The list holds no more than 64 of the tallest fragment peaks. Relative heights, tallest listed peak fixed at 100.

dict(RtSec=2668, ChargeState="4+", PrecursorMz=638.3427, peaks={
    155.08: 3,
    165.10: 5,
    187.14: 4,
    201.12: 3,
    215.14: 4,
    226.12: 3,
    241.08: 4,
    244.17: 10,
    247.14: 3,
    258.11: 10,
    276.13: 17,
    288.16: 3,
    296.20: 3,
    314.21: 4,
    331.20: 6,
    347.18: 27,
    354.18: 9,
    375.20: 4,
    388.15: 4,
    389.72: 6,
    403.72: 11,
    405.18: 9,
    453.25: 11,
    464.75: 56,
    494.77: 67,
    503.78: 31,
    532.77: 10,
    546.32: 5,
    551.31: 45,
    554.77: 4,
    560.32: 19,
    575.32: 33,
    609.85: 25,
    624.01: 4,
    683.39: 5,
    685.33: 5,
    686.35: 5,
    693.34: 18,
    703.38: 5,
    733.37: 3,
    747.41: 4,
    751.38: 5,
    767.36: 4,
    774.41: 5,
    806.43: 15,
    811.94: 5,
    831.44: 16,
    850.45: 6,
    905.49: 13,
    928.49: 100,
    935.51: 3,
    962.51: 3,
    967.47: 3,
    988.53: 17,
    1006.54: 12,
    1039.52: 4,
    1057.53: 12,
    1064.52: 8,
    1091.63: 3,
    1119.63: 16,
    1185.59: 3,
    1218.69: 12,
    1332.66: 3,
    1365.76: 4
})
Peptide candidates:
1. RHIGNDIVTIVFQEPGAQPFSPK [confident]
Modifications: none; Elemental formula: C116H180N32O33; Precursor mass error: +1.0 ppm; Cleavages seen: 15 of 22; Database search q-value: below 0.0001; Neutral mass: 2549.342 Da; Residues the ladder does not order: R1-D6, P19-F20, P22-K23
Ions assigned: internal PG 155.08, internal TI-CO 187.14, internal VT 201.12, internal TI 215.14, internal QP 226.12, y2 244.17, internal VF 247.14, internal QE 258.11, internal FQ 276.13, y5 2+ 288.16, internal IVT-H2O 296.20, internal IVT 314.21, y3 331.20, b6 2+ 347.18, internal PGAQ 354.18, internal VFQ 375.20, b7 2+ 403.72, internal FQE 405.18, b8 2+ 453.25, y9 2+ 464.75, b9-H2O 2+ 494.77, b9 2+ 503.78, b10-H2O 2+ 551.31, b10 2+ 560.32, y5 575.32, b11 2+ 609.85, b12 2+ 683.39, y6-NH3 686.35, b6 693.34, y6 703.38, b13 2+ 747.41, y7 774.41, b7 806.43, b14 2+ 811.94, y8 831.44, b8 905.49, y9 928.49, b9 1006.54, y10-H2O 1039.52, y10 1057.53, a10 1091.63, b10 1119.63, y11 1185.59, b11 1218.69, y12 1332.66, b12 1365.76

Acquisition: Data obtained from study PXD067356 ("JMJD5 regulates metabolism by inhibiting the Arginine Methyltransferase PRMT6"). Species listed for the study: Homo sapiens and Mus musculus. Sample details: genotype: JMJD5 catalytically dead mutant. Cleavage enzyme: trypsin. Instrument used: Orbitrap Fusion Lumos. Fragmentation used: HCD.